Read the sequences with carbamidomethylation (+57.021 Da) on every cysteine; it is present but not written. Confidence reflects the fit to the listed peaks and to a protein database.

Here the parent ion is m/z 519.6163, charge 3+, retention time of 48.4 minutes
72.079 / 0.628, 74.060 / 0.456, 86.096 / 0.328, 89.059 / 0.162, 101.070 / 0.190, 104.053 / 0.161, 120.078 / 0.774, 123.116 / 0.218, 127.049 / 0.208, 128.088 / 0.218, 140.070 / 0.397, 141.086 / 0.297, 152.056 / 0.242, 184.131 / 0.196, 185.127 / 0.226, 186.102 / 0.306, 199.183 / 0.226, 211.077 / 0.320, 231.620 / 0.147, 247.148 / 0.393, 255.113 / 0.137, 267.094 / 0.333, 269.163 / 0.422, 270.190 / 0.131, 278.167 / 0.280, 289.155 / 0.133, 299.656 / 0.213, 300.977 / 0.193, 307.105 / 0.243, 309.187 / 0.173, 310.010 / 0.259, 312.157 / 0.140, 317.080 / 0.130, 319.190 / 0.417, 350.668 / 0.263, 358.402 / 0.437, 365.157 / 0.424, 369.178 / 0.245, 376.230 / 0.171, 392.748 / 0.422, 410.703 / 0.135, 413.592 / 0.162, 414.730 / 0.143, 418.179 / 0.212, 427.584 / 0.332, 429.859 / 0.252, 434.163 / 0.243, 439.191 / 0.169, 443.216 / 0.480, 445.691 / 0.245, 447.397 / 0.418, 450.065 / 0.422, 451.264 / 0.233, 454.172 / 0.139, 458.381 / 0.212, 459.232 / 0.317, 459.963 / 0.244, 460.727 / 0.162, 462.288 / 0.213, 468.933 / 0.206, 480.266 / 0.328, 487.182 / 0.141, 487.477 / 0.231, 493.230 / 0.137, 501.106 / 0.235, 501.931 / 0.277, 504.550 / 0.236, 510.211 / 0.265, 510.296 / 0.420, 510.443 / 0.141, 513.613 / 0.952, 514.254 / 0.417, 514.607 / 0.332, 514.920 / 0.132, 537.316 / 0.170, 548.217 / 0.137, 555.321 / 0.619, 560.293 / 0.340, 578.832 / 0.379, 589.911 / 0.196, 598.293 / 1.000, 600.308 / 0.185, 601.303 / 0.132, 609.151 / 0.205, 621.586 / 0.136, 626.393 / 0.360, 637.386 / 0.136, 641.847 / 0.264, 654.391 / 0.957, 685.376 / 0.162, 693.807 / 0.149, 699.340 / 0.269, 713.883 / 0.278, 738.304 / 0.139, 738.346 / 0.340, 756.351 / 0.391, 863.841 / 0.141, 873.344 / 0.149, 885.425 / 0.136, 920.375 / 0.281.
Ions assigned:
Imm-V: 72.079
Imm-T: 74.060
Imm-L/I: 86.096
Imm-F: 120.078
b5-H2O^2: 269.163
b2: 270.190
b5^2: 278.167
y5^2: 299.656
b6-NH3^2: 319.190
y8-H2O^2: 443.216
b9^2: 480.266
p-H2O^3: 513.613
b5-H2O: 537.316
b5: 555.321
y5: 598.293
a6: 626.393
b6: 654.391
y6: 699.340
y7-H2O: 738.346
y7: 756.351
y8-H2O: 885.425
Assignment: RLSPTVFGTPDNPR (very likely)
Modified residues: none; Chemical formula: C68H109N21O21; Calculated monoisotopic mass: 1555.8107 Da; Cleavages seen: 6 of 13; Residues the ladder does not order: R1-L2, S3-T5, P10-R14

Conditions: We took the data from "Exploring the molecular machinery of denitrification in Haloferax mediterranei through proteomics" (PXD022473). This sample is of Haloferax mediterranei ATCC 33500 origin. The sample: strain: R-4 (ATCC 33500); material: membrane fraction (detergent micelles); genotype: wild type; treatment: anaerobic with 50 mM nitrate (denitrifying); time: 6 days anaerobic incubation; medium: 20% salt water with 0.5% yeast extract; extract: Triton X-100 solubilised membrane proteins; method: reversed-phase peptide LC, positive ESI QTOF, Auto MS/MS. Digested with trypsin. The method of fragmentation was CID.